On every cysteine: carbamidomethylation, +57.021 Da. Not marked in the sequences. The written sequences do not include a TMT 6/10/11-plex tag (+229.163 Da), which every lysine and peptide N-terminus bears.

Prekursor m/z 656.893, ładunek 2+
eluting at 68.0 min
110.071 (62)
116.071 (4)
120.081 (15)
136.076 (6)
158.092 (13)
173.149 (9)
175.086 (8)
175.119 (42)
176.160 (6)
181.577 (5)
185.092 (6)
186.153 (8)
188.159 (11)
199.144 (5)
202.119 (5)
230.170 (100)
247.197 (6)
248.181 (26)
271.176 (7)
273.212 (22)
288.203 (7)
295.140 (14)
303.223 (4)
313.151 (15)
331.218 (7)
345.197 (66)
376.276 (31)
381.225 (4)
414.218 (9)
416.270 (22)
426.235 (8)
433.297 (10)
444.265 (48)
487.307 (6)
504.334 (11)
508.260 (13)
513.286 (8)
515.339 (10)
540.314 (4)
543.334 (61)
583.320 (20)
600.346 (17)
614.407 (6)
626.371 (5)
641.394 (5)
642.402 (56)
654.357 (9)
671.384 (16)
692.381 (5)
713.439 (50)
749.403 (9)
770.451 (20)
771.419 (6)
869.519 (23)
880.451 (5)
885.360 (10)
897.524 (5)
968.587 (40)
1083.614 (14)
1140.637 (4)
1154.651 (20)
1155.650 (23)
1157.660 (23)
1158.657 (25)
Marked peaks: 158.092 y(1)-17; 175.119 y(1); 185.092 int. PS; 199.144 int. VV; 230.170 intact tag; 271.176 y(2)-17; 288.203 y(2); 295.140 int. PSQ-18; 313.151 int. PSQ; 345.197 b(1); 416.270 a(2); 426.235 int. PSQL; 444.265 b(2); 515.339 a(3); 543.334 b(3); 583.320 y(5)-17; 600.346 y(5); 614.407 a(4); 642.402 b(4); 654.357 y(6)-17; 671.384 y(6); 713.439 b(5); 770.451 y(7); 869.519 y(8); 897.524 b(7); 968.587 y(9)
Matches:
  DVVVAPSQLR (near certain)
Modified residues: only the fixed ones
Formula: C55[13C]4H102N15[15N]O17
Monoisotopic mass: 1311.7713 Da
Bond coverage: 8 of 9
Protein match: RIMS-binding protein 2 (Rimbp2, Q80U40)
Neutral mass: 1311.771 Da
Residues whose order the peaks leave open: P6-S7

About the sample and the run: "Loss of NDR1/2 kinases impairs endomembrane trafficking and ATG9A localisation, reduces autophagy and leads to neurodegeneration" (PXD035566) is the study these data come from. Species of origin: Mus musculus. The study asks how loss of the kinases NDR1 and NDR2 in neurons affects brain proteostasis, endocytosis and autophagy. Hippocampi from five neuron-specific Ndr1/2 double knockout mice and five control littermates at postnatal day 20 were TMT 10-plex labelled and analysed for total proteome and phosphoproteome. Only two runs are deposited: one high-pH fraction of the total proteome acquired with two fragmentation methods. Sample details: strain: C57BL/6J background; material: hippocampus; time: postnatal day 20; extract: total proteome (phospho-enrichment flow-through), high-pH reversed-phase fraction; tmt mix: 5 control and 5 Ndr1/2 double knockout hippocampi; fraction: high-pH fraction 4. Digestion enzyme: trypsin. Instrument and fragmentation method: Orbitrap Eclipse, HCD.